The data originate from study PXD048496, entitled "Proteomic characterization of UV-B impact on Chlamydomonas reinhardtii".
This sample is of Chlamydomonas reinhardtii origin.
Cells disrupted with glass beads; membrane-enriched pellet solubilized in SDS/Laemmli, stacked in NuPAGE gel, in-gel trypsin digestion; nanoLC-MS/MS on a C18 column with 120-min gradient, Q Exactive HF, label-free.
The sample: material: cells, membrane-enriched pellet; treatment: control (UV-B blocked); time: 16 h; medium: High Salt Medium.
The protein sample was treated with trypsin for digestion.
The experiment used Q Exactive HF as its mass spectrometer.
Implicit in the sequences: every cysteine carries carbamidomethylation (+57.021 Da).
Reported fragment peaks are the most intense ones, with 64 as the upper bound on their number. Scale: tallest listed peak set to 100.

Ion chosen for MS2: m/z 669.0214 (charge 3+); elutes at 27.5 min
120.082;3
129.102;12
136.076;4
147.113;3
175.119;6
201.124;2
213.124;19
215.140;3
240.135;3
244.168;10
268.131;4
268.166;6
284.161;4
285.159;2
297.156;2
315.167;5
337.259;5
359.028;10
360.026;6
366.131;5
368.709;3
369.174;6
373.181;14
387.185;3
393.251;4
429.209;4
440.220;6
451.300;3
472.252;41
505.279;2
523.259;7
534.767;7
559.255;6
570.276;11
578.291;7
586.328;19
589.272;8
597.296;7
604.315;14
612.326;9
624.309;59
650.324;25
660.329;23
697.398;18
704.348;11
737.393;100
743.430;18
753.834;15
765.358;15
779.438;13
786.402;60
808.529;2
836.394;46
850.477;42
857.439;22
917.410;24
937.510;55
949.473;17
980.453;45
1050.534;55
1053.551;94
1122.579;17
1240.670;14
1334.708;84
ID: RTDVPKGEANSIITSFNR, 99%
Mods: none
Chemical formula: C85H141N27O29
Monoisotopic mass: 2004.0389 Da
Mass error: +1.8 ppm
Bonds covered: 11 of 17
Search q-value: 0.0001
Taxon: Chlamydomonas reinhardtii
Neutral mass: 2004.042 Da
Residues the ladder does not order: R1-D3, G7-E8, A9-N10, S15-N17
Interpreted peaks:
* 120.082 = imm F
* 175.119 = y1+
* 285.159 = b5++
* 297.156 = KGE-H2O internal
* 315.167 = KGE internal
* 368.709 = b7-H2O++
* 373.181 = b3+
* 472.252 = b4+
* 523.259 = y4+
* 578.291 = b11++
* 597.296 = PKGEAN internal
* 624.309 = y5+
* 697.398 = b6+
* 737.393 = y6+
* 850.477 = y7+
* 937.510 = y8+
* 1050.534 = b10-H2O+
* 1122.579 = y10+